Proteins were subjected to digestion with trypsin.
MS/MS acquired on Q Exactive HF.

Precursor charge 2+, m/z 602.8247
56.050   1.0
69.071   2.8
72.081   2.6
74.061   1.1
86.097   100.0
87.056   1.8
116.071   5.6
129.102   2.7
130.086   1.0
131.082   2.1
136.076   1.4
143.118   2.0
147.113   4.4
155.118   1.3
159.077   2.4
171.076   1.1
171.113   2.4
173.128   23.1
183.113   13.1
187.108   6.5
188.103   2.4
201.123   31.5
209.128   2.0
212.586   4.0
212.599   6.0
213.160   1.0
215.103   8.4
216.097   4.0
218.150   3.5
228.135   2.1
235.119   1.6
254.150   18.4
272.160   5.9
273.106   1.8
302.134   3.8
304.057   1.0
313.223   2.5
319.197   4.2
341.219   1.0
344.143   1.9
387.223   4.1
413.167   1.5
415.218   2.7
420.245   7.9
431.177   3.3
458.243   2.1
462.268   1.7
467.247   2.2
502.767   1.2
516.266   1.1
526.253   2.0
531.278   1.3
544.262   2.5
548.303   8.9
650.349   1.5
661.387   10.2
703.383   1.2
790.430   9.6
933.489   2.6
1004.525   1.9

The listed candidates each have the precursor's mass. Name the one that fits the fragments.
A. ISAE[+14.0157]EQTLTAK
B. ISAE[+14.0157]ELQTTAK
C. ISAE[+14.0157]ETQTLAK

B fits best. Matched b and y ions stand at 13 for A, 15 for B and 12 for C.

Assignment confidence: 90%
Matched peaks:
* 86.097 = imm(L/I)
* 201.123 = b2
* 173.128 = a2
* 254.150 = b3-H2O
* 183.113 = b2-H2O
* 661.387 = y6
* 790.430 = y7
* 548.303 = y5
* 215.103 = int AE[+14.0157]
* 420.245 = y4
* 187.108 = int AE[+14.0157]-CO
* 272.160 = b3
* 147.113 = y1
* 319.197 = y3
* 387.223 = a4
* 302.134 = int SAE[+14.0157]
* 218.150 = y2
* 431.177 = int SAE[+14.0157]E
* 129.102 = y1-H2O
* 415.218 = b4
* 933.489 = y8
* 544.262 = b5
* 159.077 = int SA
* 467.247 = y8^2
* 458.243 = y8-H2O^2
* 131.082 = int SA-CO
* 526.253 = b5-H2O
* 344.143 = int AE[+14.0157]E
* 1004.525 = y9
* 273.106 = int E[+14.0157]E
* 531.278 = y5-NH3
* 502.767 = y9^2
* 74.061 = imm(T)
* 516.266 = a5
* 130.086 = y1-NH3